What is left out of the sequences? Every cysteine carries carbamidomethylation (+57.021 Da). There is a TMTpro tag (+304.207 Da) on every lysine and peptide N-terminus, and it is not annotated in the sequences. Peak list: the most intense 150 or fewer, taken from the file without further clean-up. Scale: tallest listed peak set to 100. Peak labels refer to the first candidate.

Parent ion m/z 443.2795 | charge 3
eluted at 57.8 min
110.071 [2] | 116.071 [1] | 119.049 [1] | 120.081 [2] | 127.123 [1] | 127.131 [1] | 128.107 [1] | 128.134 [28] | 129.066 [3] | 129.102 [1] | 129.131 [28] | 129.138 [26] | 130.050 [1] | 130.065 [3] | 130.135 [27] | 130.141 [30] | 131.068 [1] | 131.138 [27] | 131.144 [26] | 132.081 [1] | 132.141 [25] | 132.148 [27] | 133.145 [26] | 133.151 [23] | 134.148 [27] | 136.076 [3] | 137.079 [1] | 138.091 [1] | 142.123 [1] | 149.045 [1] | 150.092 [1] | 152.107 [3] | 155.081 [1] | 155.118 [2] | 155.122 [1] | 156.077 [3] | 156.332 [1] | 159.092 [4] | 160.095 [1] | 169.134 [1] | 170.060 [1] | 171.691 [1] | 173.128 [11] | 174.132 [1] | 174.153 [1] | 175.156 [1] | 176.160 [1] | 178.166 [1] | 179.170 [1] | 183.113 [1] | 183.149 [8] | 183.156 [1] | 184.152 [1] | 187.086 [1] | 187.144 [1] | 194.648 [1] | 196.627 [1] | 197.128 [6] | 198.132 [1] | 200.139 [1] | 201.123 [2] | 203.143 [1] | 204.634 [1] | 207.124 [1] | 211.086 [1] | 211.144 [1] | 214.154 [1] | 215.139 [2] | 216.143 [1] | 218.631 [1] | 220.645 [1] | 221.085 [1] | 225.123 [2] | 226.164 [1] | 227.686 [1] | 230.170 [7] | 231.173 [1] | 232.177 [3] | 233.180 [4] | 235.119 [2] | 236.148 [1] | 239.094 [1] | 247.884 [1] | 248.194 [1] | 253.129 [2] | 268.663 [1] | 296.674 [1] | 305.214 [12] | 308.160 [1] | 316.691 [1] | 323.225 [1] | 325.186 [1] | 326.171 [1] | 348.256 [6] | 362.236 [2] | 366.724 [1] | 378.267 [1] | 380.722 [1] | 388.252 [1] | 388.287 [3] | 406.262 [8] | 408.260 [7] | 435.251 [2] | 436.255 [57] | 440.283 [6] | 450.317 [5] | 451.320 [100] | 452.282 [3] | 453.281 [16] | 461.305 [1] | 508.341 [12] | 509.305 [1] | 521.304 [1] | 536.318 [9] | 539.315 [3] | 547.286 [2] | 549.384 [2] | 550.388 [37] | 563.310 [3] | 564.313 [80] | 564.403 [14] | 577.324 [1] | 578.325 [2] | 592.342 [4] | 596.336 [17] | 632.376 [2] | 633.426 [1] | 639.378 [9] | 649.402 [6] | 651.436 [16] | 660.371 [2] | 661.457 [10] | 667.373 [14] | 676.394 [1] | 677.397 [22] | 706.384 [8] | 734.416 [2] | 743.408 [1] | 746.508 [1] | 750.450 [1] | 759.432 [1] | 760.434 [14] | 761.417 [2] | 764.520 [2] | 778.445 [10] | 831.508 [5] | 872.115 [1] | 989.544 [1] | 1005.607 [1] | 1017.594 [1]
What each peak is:
imm F 120.081
reporter ion 127.123
reporter ion 127.131
reporter ion 128.134
reporter ion 129.131
reporter ion 129.138
reporter ion 130.135
reporter ion 130.141
reporter ion 131.138
reporter ion 131.144
reporter ion 132.141
reporter ion 132.148
reporter ion 133.145
reporter ion 133.151
reporter ion 134.148
y1^2 226.164
whole tag 305.214
y1 451.320
b1 452.282
b2-H2O 521.304
b2 539.315
y2 564.403
b3-H2O 578.325
b3 596.336
a4 639.378
y3 661.457
b4 667.373
Sequence: FSGAPLK
Confidence: confident
Modifications: only the fixed ones; Share of listed intensity explained: 52%; Bonds covered: 6 of 6; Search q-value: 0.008; Organism: Rattus norvegicus; Precursor neutral mass: 1326.817 Da; Order not shown by the fragments: none

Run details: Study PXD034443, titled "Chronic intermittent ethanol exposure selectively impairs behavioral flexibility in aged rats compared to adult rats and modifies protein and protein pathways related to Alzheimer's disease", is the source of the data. Species of origin: Rattus norvegicus. Recorded for this sample: material: hippocampus; time: aged (70 weeks old at start); tmt mix: ethanol gavage and water gavage rats; fraction: 5. Protease: trypsin. MS used: Q Exactive HF.